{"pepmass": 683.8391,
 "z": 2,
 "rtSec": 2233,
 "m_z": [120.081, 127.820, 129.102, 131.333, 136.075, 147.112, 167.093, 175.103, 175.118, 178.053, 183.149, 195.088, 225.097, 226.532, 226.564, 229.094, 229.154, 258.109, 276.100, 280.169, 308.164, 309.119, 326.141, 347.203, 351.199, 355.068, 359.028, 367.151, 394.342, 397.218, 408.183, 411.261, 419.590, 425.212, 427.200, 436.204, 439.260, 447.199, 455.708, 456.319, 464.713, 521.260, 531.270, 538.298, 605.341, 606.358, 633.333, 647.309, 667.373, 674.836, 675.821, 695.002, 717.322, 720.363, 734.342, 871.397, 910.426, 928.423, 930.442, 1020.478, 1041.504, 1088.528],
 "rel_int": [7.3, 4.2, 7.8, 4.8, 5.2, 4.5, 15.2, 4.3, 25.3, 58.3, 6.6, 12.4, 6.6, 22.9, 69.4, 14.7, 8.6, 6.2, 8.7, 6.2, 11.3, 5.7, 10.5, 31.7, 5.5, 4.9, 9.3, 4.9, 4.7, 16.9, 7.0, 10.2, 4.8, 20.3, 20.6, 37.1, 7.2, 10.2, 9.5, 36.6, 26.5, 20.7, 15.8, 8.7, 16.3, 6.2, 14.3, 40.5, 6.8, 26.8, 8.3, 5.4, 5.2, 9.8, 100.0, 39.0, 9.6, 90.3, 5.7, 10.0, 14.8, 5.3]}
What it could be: {"(pyro)-QTLLGHSGQDTAR": "near certain"}
Modified residues: cyclisation to pyroglutamate on the N-terminus; Chemical formula: C56H91N19O21; Monoisotopic mass: 1365.6637 Da; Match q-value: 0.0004; Protein: Fibronectin type-III domain-containing protein (CBS1_06750, A0ABX5QSF4); Organism: Fervidobacterium changbaicum; Measured neutral mass: 1365.664 Da; Residues the ladder does not order: Q1-L3, G8-D10, T11-A12
Peak labels:
int GH-CO	167.09
y1+	175.12
int GH	195.09
int HS	225.10
b3-H2O+	308.16
y3+	347.20
a4+	411.26
y8-H2O++	427.20
y8++	436.20
b4+	439.26
y9-H2O++	455.71
y9++	464.71
y10++	521.26
a6+	605.34
b6+	633.33
y6+	647.31
precursor-H2O++	674.84
y7-NH3+	717.32
b7+	720.36
y7+	734.34
y8+	871.40
y9+	928.42
b10+	1020.48
y10+	1041.50

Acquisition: Taxonomy: Fervidobacterium changbaicum. Recorded for this sample: strain: CBS-1; genome: CP026721. Enzyme: trypsin. Spectra were acquired on Orbitrap Exploris 480.